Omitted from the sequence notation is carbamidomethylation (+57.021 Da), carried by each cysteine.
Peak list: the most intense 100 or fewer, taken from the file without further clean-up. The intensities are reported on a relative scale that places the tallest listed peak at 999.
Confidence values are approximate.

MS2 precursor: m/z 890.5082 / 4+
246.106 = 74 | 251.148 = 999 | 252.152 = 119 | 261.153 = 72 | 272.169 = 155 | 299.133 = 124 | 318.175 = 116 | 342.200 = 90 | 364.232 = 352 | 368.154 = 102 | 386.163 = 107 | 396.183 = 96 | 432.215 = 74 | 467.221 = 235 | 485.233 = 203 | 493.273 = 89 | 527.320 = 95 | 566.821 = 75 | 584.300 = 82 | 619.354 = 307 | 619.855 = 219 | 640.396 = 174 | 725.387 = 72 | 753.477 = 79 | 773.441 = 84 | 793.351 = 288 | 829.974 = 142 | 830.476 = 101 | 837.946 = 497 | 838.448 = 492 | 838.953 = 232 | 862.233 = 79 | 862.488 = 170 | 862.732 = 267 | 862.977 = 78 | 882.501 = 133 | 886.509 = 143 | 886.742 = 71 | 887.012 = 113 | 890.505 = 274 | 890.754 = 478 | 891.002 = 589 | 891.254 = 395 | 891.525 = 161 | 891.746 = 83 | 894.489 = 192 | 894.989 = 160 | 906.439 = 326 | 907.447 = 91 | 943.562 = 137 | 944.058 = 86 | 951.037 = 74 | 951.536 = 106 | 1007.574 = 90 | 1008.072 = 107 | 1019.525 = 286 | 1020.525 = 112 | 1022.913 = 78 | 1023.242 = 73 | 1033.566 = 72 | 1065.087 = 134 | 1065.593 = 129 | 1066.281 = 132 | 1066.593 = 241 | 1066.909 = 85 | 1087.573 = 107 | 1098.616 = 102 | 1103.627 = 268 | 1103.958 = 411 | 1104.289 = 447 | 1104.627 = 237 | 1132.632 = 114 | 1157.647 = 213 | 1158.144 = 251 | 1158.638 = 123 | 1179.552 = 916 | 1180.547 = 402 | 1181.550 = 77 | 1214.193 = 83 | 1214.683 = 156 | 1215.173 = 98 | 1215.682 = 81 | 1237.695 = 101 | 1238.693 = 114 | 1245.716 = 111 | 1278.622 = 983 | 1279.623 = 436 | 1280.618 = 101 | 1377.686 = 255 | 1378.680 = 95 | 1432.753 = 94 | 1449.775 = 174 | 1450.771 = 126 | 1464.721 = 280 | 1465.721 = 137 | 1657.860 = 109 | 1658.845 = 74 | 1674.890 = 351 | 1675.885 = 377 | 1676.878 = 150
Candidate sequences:
1) LHLEGNKLQVLGKDLLLPQPDLRYLFLNGNK (99%)
Modified residues: none | Chemical formula: C164H268N44O44 | Monoisotopic mass: 3558.0086 Da | Intensity explained: 59% | Bond coverage: 17 of 30 | From protein: Leucine-rich alpha-2-glycoprotein (LRG1, P02750) | Location: 217-247
Interpreted peaks: y2 +NK 261.153 | y3 +G 318.175 | y4 +N 432.215 | y10 1237.695 | y10++ 619.354 | y12 +PD 1449.775 | y12++ 725.387 | y14 +PQ 1674.890 | y14++ 837.946 | y15++ +L 894.489 | y16++ +L 951.037 | y17++ +L 1007.574 | y18++ +D 1065.087 | y20++ +GK 1157.647 | y21++ +L 1214.193 | y27+++ 1022.913 | y29+++ +LE 1103.627 | y30++++ +H 862.233 | b2 +LH 251.148 | b3 +L 364.232 | b4 +E 493.273 | b9 1033.566 | b10 +V 1132.632 | b10++ 566.821 | b11 +L 1245.716 | b14++ +GKD 773.441 | b15++ +L 829.974 | b16++ +L 886.509 | y12-NH3 1432.753 | y14-NH3 1657.860 | p++++ 890.505 | DLL internal 342.200 | b2 13C 252.152 | y10++ 13C 619.855 | b15++ 13C 830.476 | y14++ 13C 838.448 | y14++ 13C2 838.953 | y30++++ 13C 862.488 | y30++++ 13C2 862.732 | y30++++ 13C3 862.977 | b16++ 13C 887.012 | p++++ 13C 890.754 | p++++ 13C2 891.002 | p++++ 13C3 891.254 | y15++ 13C 894.989 | y16++ 13C 951.536 | y17++ 13C 1008.072 | y27+++ 13C 1023.242 | y18++ 13C 1065.593 | y29+++ 13C 1103.958 | y29+++ 13C2 1104.289 | y29+++ 13C3 1104.627 | y20++ 13C 1158.144 | y20++ 13C2 1158.638 | y10 13C 1238.693 | y12 13C 1450.771 | y14 13C 1675.885 | y14 13C2 1676.878

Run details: Species sampled: Homo sapiens. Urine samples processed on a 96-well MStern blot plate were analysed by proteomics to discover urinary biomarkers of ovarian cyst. Experimental condition: material: urine; method: MStern blot, Q Exactive, 75 min gradient, DDA. Cleaved with trypsin. Fragmentation was done with HCD.